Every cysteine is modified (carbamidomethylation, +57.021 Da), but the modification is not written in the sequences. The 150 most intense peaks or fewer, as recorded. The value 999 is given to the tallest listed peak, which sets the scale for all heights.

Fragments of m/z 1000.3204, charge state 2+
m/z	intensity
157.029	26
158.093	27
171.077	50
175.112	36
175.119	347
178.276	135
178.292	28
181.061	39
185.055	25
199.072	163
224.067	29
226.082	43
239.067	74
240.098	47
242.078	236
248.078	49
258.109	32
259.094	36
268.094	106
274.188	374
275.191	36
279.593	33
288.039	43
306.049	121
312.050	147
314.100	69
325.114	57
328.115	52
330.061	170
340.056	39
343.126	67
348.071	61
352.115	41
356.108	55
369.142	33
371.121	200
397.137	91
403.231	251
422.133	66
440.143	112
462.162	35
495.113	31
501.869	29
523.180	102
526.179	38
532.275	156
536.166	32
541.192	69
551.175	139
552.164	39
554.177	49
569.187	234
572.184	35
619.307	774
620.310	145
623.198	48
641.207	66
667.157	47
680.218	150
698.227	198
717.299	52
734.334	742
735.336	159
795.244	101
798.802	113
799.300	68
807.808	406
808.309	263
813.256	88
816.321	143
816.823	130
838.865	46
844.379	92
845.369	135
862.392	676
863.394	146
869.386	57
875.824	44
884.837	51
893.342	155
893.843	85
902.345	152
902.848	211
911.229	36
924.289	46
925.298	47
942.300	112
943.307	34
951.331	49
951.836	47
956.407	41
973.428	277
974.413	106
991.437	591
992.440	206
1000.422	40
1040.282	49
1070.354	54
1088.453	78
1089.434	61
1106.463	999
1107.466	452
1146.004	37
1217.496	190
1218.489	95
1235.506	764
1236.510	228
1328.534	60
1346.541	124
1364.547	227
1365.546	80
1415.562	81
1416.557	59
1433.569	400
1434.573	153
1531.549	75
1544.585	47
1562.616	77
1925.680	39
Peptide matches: {"GDS(ph)ES(ph)EEDEQDSEEVR": "secure, 99%"}
PTMs: phosphorylation on S3 and phosphorylation on S5
Chemical formula: C69H108N20O45P2
Calculated monoisotopic mass: 1998.6253 Da
Mass error: +0.5 ppm
Cleavages seen: 13 of 15
Neutral mass: 1998.626 Da
Ions assigned: {"158.093": "y1-NH3", "175.119": "y1", "240.098": "int. EQ-H2O", "242.078": "b3-H3PO4", "258.109": "int. EQ", "259.094": "int. EE", "274.188": "y2", "275.191": "y2 iso1", "340.056": "b3", "371.121": "b4-H3PO4", "403.231": "y3", "532.275": "y4", "619.307": "y5", "620.310": "y5 iso1", "667.157": "b6-H3PO4", "734.334": "y6", "735.336": "y6 iso1", "844.379": "y7-H2O", "845.369": "y7-NH3", "862.392": "y7", "863.394": "y7 iso1", "911.229": "b8-H3PO4", "951.331": "parent-H3PO4++", "951.836": "parent-H3PO4++ iso1", "973.428": "y8-H2O", "974.413": "y8-NH3", "991.437": "y8", "992.440": "y8 iso1", "1040.282": "b9-H3PO4", "1088.453": "y9-H2O", "1089.434": "y9-NH3", "1106.463": "y9", "1107.466": "y9 iso1", "1217.496": "y10-H2O", "1218.489": "y10-H2O iso1", "1235.506": "y10", "1236.510": "y10 iso1", "1346.541": "y11-H2O", "1364.547": "y11", "1365.546": "y11 iso1", "1433.569": "y12-H3PO4", "1434.573": "y12-H3PO4 iso1", "1531.549": "y12", "1562.616": "y13-H3PO4"}

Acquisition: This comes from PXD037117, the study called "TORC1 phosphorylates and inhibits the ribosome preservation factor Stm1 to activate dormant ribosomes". Species in the dataset: Saccharomyces cerevisiae and Homo sapiens. Recorded for this sample: extract: phosphopeptides (Fe(III)-IMAC enrichment). Tandem mass spectra were obtained on Orbitrap Fusion Lumos.